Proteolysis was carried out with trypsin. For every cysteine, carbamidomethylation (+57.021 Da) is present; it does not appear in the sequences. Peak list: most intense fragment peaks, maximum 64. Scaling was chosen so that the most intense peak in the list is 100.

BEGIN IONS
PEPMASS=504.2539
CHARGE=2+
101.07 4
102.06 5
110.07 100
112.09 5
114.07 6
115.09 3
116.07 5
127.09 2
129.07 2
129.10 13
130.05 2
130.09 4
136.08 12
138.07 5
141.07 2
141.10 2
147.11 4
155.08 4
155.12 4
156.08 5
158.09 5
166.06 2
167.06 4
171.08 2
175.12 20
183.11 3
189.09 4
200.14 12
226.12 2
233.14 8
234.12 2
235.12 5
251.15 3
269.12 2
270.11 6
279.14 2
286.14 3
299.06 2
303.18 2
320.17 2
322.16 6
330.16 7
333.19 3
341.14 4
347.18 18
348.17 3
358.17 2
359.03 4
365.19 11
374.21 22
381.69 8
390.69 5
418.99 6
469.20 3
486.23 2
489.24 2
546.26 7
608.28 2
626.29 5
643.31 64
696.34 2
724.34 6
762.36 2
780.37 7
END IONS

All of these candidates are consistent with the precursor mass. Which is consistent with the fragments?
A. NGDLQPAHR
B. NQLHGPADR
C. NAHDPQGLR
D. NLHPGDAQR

D, peptide NLHPGDAQR. Matched ions (b and y): 2 for A, 1 for B, 1 for C and 10 for D.

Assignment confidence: very high, 99%
Labelled peaks:
175.12: y1 +R
303.18: y2 +Q
374.21: y3 +A
489.24: y4 +D
546.26: y5 +G
643.31: y6 +P
322.16: y6^2+
780.37: y7 +H
390.69: y7^2+
365.19: b3 +NLH
158.09: y1-NH3
626.29: y6-NH3
762.36: y7-H2O
381.69: y7-H2O^2+
347.18: b3-H2O
348.17: b3-NH3
200.14: a2
127.09: internal PG-CO
155.08: internal PG
235.12: internal HP
251.15: internal LH
270.11: internal PGD
341.14: internal PGDA
469.20: internal PGDAQ
101.07: imm. Q
110.07: imm. H
112.09: imm. R-NH3